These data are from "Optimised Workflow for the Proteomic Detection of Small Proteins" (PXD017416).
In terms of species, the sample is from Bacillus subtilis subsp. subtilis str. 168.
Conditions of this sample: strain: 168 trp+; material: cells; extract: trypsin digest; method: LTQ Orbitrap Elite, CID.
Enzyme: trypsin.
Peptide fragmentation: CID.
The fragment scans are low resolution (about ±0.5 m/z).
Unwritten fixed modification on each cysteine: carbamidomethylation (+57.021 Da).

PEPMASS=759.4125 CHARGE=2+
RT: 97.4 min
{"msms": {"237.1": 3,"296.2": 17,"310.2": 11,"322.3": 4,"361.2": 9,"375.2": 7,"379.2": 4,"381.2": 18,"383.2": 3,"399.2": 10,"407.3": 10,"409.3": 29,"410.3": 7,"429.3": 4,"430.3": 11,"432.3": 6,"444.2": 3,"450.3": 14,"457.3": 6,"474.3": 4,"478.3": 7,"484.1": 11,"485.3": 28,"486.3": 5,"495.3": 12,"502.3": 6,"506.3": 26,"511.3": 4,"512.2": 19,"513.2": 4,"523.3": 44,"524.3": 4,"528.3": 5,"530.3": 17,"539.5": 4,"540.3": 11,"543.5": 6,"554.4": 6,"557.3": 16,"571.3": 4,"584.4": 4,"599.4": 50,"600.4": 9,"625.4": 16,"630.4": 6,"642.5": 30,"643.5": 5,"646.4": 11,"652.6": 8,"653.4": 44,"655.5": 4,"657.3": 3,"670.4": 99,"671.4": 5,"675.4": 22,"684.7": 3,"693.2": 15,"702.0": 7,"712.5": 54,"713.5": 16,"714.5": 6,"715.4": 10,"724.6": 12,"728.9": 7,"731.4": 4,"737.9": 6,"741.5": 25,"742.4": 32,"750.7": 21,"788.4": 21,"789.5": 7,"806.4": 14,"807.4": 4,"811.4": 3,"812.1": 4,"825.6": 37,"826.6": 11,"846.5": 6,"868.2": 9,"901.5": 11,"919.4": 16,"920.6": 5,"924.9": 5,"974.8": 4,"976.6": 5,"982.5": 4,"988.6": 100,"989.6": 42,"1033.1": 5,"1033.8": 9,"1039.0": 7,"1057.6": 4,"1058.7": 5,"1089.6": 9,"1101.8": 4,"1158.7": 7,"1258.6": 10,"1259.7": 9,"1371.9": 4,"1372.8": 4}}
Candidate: EETGIYIINPQLK (firm)
Mods: none | Theoretical neutral mass: 1516.8137 Da | Mass error: -2.1 ppm | Protein: Uncharacterized Nudix hydrolase YvcI (yvcI, O06972) | Organism: Bacillus subtilis | Residues the ladder does not order: P10-Q11, L12-K13
Interpreted peaks:
* 988.6 = y8
* 712.5 = y6
* 599.4 = y5
* 989.6 = y8 13C
* 825.6 = y7
* 485.3 = y4
* 675.4 = b6-H2O
* 750.7 = parent-H2O(2+)
* 788.4 = b7-H2O
* 512.2 = b5-H2O
* 530.3 = b5
* 713.5 = y6 13C
* 919.4 = b8
* 693.2 = b6
* 806.4 = b7
* 826.6 = y7 13C
* 901.5 = b8-H2O
* 399.2 = b4-H2O
* 1258.6 = b11
* 600.4 = y5 13C
* 1259.7 = y11
* 789.5 = b7-H2O 13C
* 1158.7 = y10
* 630.4 = y11(2+)
* 502.3 = a5
* 920.6 = b8 13C
* 486.3 = y4 13C
* 1101.8 = y9
* 807.4 = b7 13C